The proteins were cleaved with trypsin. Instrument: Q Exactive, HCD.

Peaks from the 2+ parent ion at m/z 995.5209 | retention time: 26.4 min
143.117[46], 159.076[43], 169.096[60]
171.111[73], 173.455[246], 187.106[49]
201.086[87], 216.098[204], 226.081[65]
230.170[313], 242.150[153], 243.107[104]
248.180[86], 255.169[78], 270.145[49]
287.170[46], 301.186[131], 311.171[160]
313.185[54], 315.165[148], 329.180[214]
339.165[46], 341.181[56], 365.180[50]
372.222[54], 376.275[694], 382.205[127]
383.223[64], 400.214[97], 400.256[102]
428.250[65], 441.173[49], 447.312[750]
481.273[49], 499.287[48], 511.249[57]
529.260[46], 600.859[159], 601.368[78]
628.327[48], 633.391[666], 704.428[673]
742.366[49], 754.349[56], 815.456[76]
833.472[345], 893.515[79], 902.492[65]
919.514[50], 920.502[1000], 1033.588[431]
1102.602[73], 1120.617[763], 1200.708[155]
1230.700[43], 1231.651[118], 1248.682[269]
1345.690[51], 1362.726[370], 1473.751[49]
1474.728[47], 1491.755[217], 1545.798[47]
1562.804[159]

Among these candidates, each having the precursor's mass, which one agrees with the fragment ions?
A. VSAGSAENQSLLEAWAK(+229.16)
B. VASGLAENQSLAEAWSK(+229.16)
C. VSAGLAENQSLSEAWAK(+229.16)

C fits best.

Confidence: high, 99%
Peak annotations:
376.28: y1
447.31: y2
633.39: y3
704.43: y4
833.47: y5
920.50: y6
1033.59: y7
1120.62: y8
1248.68: y9
1362.73: y10
1491.76: y11
1562.80: y12
187.11: b2
315.17: b4
428.25: b5
499.29: b6
628.33: b7
742.37: b8
815.46: y5-H2O
1102.60: y8-H2O
1231.65: y9-NH3
1345.69: y10-NH3
1473.75: y11-H2O
1474.73: y11-NH3
169.10: b2-H2O
481.27: b6-H2O
287.17: a4
400.26: a5
143.12: int GL-CO
159.08: int SA
171.11: int GL
201.09: int AE
216.10: int QS
242.15: int AGL
243.11: int NQ
311.17: int QSL-H2O
313.19: int AGLA
329.18: int QSL
230.17: tag ion